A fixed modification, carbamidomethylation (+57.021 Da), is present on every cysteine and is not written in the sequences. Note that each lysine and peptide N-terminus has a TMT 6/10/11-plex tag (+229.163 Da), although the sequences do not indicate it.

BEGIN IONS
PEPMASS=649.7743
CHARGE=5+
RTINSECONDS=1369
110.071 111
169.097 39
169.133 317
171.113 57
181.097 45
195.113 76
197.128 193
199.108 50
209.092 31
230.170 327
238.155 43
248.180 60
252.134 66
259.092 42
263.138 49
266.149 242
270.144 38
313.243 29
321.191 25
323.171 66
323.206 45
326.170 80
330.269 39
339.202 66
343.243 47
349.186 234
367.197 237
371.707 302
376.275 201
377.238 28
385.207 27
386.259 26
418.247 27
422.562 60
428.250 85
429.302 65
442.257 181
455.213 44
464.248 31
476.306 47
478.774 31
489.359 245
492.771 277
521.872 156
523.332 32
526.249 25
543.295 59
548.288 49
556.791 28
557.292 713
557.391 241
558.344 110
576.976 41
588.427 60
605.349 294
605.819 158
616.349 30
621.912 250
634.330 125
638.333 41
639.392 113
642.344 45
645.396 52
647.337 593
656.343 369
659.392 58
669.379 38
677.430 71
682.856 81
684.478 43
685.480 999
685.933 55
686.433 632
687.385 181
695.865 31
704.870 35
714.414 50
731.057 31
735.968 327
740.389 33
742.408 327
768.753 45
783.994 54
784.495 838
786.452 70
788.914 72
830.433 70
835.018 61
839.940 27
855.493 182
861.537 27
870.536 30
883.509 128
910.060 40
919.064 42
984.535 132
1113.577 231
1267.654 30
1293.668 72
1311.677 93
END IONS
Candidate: FVEHIEEPTPPATPVEEAKPVLK
Estimated confidence: 99%
Calculated monoisotopic mass: 3243.8364 Da
Protein: Delta(24(24(1)))-sterol reductase (CTHT_0066940, G0SGN2)
Taxon: Chaetomium thermophilum
Order not fixed by the main ion series: none
Annotation: {"y4": 685.480, "y10²⁺": 784.495, "b7²⁺": 557.292, "y8²⁺": 686.433, "b9-H2O²⁺": 647.337, "b9²⁺": 656.343, "b4": 742.408, "cleaved tag": 230.170, "y9²⁺": 735.968, "internal PV-CO": 169.133, "b4²⁺": 371.707, "b3": 605.349, "b6²⁺": 492.771, "y7²⁺": 621.912, "y2": 489.359, "internal PPA": 266.149, "y6²⁺": 557.391, "internal TPPA": 367.197, "b7": 1113.577, "y1": 376.275, "internal PV": 197.128, "b5": 855.493, "internal EEAK": 687.385, "b8²⁺": 605.819, "y5²⁺": 521.872, "b6": 984.535, "internal PVEEAK": 883.509, "immonium H": 110.071, "internal EAK": 558.344, "b9": 1311.677, "b5²⁺": 428.250, "internal PVE": 326.170, "internal PP": 195.113, "b9-H2O": 1293.668, "b12²⁺": 788.914, "y8-H2O²⁺": 677.430, "b13-H2O²⁺": 830.433, "internal PAT-H2O": 252.134, "internal AK": 429.302, "y11²⁺": 835.018, "y3": 588.427, "internal PT-CO": 171.113, "y14³⁺": 645.396, "internal PT": 199.108, "a4": 714.414, "b7-H2O²⁺": 548.288, "b2": 476.306, "y4²⁺": 343.243, "internal PT-H2O": 181.097, "internal PVEE": 455.213, "y13²⁺": 919.064, "internal EE": 259.092, "y13-H2O²⁺": 910.060, "internal PA": 169.097, "internal PAT": 270.144, "b10²⁺": 704.870, "y10³⁺": 523.332, "internal PTPPA": 464.248, "b10-H2O²⁺": 695.865, "y12²⁺": 870.536, "b1": 377.238, "y12-H2O²⁺": 861.537, "internal PVEEA": 526.249}

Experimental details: Sample species: Thermochaetoides thermophila. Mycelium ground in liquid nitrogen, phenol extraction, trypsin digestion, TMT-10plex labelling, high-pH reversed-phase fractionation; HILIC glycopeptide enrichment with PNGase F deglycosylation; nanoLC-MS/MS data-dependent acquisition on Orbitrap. The sample was digested using trypsin. Data were collected with HCD fragmentation on Q Exactive Plus.